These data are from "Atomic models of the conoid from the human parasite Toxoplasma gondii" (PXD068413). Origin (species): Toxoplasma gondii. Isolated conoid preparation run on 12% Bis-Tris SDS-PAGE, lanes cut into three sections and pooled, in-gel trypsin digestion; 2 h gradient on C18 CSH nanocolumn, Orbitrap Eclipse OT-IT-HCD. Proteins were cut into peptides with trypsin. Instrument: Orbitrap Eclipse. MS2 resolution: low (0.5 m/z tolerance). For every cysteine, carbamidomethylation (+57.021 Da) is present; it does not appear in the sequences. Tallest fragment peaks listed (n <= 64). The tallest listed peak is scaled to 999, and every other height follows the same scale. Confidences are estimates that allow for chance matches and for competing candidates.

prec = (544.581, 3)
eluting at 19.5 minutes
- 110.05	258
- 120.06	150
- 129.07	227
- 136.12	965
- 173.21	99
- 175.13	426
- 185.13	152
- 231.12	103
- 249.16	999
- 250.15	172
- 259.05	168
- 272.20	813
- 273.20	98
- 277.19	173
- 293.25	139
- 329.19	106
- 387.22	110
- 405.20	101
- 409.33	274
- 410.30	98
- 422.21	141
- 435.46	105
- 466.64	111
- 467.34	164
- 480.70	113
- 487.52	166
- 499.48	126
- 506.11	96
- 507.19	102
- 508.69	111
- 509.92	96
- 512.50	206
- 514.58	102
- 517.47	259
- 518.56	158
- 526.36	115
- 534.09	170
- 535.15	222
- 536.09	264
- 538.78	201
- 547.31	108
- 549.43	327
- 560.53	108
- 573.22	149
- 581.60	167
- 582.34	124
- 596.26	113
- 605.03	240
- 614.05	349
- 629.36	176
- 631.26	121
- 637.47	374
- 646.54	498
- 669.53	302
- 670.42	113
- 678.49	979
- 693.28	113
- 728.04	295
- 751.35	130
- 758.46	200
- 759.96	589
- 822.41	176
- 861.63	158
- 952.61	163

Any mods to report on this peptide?
Yes. What should be reported: oxidation on M8.

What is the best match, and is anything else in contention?
LYEEFQEM[Oxidation]HHPR [confident]

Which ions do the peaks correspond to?
m/z 110.05: immonium H
m/z 120.06: immonium F
m/z 136.12: immonium Y
m/z 175.13: y1
m/z 249.16: a2
m/z 272.20: y2
m/z 277.19: b2
m/z 409.33: y3
m/z 410.30: y3 iso1
m/z 538.78: p-H2O^3+
m/z 549.43: y8^2+
m/z 614.05: y9^2+
m/z 678.49: y10^2+
m/z 693.28: y5
m/z 759.96: y11^2+
m/z 822.41: y6

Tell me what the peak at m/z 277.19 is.
That peak, m/z 277.19, is b2: the first 2 residues (LY), charge 1+.

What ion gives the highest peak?
It is a2 at m/z 249.16: the first 2 residues (LY), charge 1+, minus CO.